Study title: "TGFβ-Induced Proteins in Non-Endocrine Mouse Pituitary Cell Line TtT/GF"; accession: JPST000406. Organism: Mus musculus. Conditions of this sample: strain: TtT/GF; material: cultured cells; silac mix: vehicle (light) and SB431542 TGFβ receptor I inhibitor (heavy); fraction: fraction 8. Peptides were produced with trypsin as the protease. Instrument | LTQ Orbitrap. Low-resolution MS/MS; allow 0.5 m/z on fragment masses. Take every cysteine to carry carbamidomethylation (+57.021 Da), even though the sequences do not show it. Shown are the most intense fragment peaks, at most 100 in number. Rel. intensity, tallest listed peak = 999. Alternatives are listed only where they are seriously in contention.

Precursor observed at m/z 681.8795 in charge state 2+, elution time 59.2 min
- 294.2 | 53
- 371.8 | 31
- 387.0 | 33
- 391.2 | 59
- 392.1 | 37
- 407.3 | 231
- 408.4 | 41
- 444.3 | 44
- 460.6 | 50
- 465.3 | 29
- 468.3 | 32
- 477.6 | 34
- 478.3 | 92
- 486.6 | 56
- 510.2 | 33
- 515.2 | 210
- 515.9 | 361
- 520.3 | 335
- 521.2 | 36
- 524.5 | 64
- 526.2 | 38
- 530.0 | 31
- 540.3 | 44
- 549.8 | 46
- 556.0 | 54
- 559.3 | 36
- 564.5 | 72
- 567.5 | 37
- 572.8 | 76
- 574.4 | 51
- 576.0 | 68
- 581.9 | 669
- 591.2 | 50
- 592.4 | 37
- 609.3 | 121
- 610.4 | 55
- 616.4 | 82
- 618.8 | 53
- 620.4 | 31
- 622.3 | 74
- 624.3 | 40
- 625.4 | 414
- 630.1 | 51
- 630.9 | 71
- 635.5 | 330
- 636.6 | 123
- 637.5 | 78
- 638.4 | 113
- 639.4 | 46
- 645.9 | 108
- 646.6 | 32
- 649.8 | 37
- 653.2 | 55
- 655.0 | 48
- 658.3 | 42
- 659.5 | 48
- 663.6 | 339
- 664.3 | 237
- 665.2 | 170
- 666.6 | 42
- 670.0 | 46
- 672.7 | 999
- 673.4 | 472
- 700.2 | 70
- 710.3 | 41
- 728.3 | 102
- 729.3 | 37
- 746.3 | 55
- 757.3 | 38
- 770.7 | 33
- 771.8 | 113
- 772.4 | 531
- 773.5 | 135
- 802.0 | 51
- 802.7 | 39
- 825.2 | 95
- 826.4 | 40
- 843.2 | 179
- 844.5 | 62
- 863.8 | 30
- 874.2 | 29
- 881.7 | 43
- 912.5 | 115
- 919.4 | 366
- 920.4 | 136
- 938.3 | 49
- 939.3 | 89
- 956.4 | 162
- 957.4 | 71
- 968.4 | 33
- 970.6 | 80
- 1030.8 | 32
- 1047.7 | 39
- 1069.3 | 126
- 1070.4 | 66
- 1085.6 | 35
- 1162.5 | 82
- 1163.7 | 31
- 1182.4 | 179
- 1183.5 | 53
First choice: LSDQFHDILIR[Label:13C(6)] 0.99
Mods: a heavy SILAC label on R11 | Molecular formula: C55[13C]6H97N17O18 | Monoisotopic mass: 1361.7399 Da | Precursor mass error: +3.4 ppm | Protein: Programmed cell death protein 6 (Pdcd6, P12815) | Protein positions: 126-136 | Organism: Mus musculus | Order not fixed by the main ion series: D3-Q4
Annotation: p-H2O 2+ at 672.7 | y9 2+ at 581.9 | y6 at 772.4 | y10 2+ at 625.4 | y7 at 919.4 | y4 at 520.3 | y5 at 635.5 | y3 at 407.3 | y8-H2O 2+ at 515.2 | b7 at 843.2 | b10 at 1182.4 | b8 at 956.4 | y7 M+1 at 920.4 | y6 M+1 at 773.5 | b9 at 1069.3 | y5 M+1 at 636.6 | b6 at 728.3 | b7-H2O at 825.2 | b8-NH3 at 939.3 | y9 at 1162.5 | y10-H2O 2+ at 616.4 | b8 M+1 at 957.4 | b9 M+1 at 1070.4 | b10 M+1 at 1183.5 | y2 at 294.2 | b5 at 591.2 | b8-H2O at 938.3 | y3 M+1 at 408.4 | b6-H2O at 710.3 | b7-H2O M+1 at 826.4 | b6 M+1 at 729.3 | y4 M+1 at 521.2 | y9 M+1 at 1163.7